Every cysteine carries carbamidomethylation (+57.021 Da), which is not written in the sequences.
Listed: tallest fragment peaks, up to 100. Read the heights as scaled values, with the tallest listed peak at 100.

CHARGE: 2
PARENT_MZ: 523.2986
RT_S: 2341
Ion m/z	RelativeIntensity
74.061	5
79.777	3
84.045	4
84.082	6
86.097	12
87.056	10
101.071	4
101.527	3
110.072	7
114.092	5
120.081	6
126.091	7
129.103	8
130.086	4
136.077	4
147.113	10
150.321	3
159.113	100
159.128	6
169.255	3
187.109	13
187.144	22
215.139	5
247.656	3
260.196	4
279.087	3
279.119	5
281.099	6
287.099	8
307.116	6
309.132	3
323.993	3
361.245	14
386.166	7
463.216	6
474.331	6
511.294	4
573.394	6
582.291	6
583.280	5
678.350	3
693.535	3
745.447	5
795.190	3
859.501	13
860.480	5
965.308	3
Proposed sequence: SVNGDVITIK
Confidence: 0.99
Alternative assignments: -
Formula: C45H80N12O16 | Monoisotopic mass: 1044.5815 Da | Precursor error: +1.1 ppm | Matched intensity: 68% | Backbone bonds with an ion: 7 of 9 | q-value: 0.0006 | Source protein: Fatty acid-binding protein, adipocyte (FABP4, P15090) | Position in protein: 44-53 | Protein's organism: Homo sapiens | Peptide ends: one end was not made by the enzyme
Peaks accounted for:
a2: 159.113
int(IT-28): 187.144
y3: 361.245
y8: 859.501
b2: 187.109
immonium L/I: 86.097
immonium N: 87.056
y1: 147.113
int(NGD): 287.099
y1-18: 129.103
int(VNGD): 386.166
y5: 573.394
y4: 474.331
immonium K-17: 84.082
y7: 745.447
immonium T: 74.061
int(IT): 215.139
y2: 260.196
y1-17: 130.086

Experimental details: The sample material stems from Homo sapiens. Experimental condition: strain: SGBS; material: differentiating adipocytes (cells); treatment: adipogenic differentiation; extract: acetyl-lysine immunoaffinity enriched peptides. Cleavage enzyme: trypsin. Source instrument: Q Exactive HF.